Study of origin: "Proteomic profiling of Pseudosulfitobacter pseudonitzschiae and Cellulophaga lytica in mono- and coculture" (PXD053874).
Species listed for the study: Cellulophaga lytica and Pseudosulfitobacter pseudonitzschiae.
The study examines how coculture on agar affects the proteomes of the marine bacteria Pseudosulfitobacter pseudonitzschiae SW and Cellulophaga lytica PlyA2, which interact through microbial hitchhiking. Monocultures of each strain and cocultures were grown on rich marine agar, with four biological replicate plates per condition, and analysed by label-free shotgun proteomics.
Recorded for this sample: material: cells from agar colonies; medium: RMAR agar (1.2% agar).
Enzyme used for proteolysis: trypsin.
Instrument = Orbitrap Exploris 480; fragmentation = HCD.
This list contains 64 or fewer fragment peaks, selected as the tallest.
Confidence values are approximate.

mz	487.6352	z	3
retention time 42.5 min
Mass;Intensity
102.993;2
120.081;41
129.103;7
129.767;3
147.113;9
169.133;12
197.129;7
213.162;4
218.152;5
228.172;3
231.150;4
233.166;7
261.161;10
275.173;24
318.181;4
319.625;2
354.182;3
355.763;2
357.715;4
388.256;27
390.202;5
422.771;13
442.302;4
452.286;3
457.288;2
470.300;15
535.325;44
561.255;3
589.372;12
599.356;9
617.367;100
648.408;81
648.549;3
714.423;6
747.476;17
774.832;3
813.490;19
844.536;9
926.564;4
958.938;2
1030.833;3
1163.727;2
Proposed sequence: KVLEFPVLFLGAK
Probability: 0.99
PTMs: none | Molecular formula: C73H117N15O16 | Calculated mass: 1459.8803 Da | Intensity explained: 94% | Bonds covered: 10 of 12 | Source protein: Phytoene desaturase (Celly_0458, F0R9H1) | Taxon: Cellulophaga lytica | Measured neutral mass: 1459.884 Da | Stretches of unproven order: K1-V2, L3-E4
Fragment annotation:
imm. F	120.081
y1-H2O	129.103
y1	147.113
PV-CO internal	169.133
PV internal	197.129
VL internal	213.162
y2	218.152
b2	228.172
LF-CO internal	233.166
LF internal	261.161
y3	275.173
FLG internal	318.181
b6 2+	357.715
y4	388.256
LEF internal	390.202
y8 2+	422.771
a4	442.302
b4-H2O	452.286
b4	470.300
y5	535.325
a5	589.372
b5-H2O	599.356
b5	617.367
y6	648.408
b6	714.423
y7	747.476
b7	813.490
y8	844.536
b8	926.564